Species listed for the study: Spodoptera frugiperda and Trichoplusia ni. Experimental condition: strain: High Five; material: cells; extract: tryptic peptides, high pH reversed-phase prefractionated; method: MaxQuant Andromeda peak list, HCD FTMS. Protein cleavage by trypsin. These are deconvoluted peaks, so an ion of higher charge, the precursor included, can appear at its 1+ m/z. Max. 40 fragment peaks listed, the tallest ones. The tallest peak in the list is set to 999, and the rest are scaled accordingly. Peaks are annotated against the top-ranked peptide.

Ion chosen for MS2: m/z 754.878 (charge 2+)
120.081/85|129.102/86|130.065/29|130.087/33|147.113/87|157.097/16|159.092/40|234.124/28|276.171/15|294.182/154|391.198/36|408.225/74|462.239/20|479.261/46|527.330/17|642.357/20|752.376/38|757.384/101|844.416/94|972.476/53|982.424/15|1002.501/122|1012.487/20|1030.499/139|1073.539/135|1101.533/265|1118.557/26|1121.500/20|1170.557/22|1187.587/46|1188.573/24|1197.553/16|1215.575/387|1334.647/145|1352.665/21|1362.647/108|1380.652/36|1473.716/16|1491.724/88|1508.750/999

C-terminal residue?
That is lysine (K).

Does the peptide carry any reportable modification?
No modifications to list.

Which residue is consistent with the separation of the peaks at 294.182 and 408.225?
The spacing comes out at 114.043. That corresponds to asparagine (N), residue mass 114.043.

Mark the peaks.
y1 = 147.113 | y2 = 294.182 | y3 = 408.225 | y4 = 479.261 | y6 = 752.376 | y8 = 982.424 | y11 = 1352.665 | b2 = 157.097 | b5 = 527.330 | b6 = 642.357 | b7 = 757.384 | b8 = 844.416 | b9 = 1030.499 | b10 = 1101.533 | b11 = 1215.575 | b12 = 1362.647 | y1-17 = 130.087 | y2-18 = 276.171 | y3-17 = 391.198 | y4-17 = 462.239 | y9-17 = 1121.500 | y11-18 = 1334.647 | b9-18 = 1012.487 | a2 = 129.102 | a9 = 1002.501 | a10 = 1073.539 | a11 = 1187.587 | precursor = 1508.750 | imm F = 120.081 | imm W = 159.092

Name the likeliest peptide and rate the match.
GVTLRDDSWANFK
Est. probability: 0.99
Next best: none in contention

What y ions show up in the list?
y1, y2, y3, y4, y6, y8 and y11.

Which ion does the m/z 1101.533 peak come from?
The ion b10 gives the peak at m/z 1101.533; it corresponds to the first 10 residues (GVTLRDDSWA), charge 1+.

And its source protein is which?
Ubiquitin carboxyl-terminal hydrolase (LOC118265897, A0A2H1WNJ8, Spodoptera frugiperda), residues 50 to 62; the same sequence is also encoded elsewhere (other genes: 1).